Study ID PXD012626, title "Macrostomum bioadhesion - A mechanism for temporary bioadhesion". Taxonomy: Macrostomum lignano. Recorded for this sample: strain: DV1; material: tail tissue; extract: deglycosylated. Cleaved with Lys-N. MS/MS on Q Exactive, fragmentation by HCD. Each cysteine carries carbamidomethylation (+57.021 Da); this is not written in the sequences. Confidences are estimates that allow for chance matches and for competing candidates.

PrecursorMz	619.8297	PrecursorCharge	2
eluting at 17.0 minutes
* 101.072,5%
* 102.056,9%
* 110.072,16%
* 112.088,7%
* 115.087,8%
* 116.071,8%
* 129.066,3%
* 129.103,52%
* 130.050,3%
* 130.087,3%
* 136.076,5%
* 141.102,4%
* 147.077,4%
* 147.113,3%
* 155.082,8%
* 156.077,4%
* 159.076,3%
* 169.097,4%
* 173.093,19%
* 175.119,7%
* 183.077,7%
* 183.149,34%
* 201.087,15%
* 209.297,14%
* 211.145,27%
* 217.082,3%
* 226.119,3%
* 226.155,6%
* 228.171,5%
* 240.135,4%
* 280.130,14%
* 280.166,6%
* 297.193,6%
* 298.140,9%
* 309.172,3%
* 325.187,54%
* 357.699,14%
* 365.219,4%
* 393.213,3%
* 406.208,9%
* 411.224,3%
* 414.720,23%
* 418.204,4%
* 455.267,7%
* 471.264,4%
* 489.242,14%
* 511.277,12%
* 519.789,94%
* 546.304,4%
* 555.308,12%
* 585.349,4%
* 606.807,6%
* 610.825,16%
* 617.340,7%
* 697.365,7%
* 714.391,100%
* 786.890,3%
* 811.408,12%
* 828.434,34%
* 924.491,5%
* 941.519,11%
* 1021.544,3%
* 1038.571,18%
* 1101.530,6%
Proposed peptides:
1) EAPLNPKANRE (99%)
Modified residues: none
Monoisotopic mass: 1237.6415 Da
Mass error: +2.7 ppm
Bonds covered: 9 of 10
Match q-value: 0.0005
Peak labels: y6 at 714.391; y9 2+ at 519.789; internal-PLN at 325.187; internal-PL-CO at 183.149; y7 at 828.434; internal-PL at 211.145; y7 2+ at 414.720; a2 at 173.093; y9 at 1038.571; prec-H2O 2+ at 610.825; b2 at 201.087; y4 at 489.242; b3-H2O at 280.130; y6 2+ at 357.699; y10 2+ at 555.308; y7-NH3 at 811.408; y9-NH3 2+ at 511.277; y8 at 941.519; y7-NH3 2+ at 406.208; b3 at 298.140; a1 at 102.056; immonium R-NH3 at 112.088; y5 at 617.340; y6-NH3 at 697.365; b2-H2O at 183.077; internal-PKA at 297.193; internal-PK at 226.155; y8-NH3 at 924.491; y8 2+ at 471.264; internal-AP-CO at 141.102; internal-AP at 169.097; b10 2+ at 546.304; y3 at 418.204; y1-H2O at 130.050; b4-H2O at 393.213; b4 at 411.224; y9-NH3 at 1021.544; y5 2+ at 309.172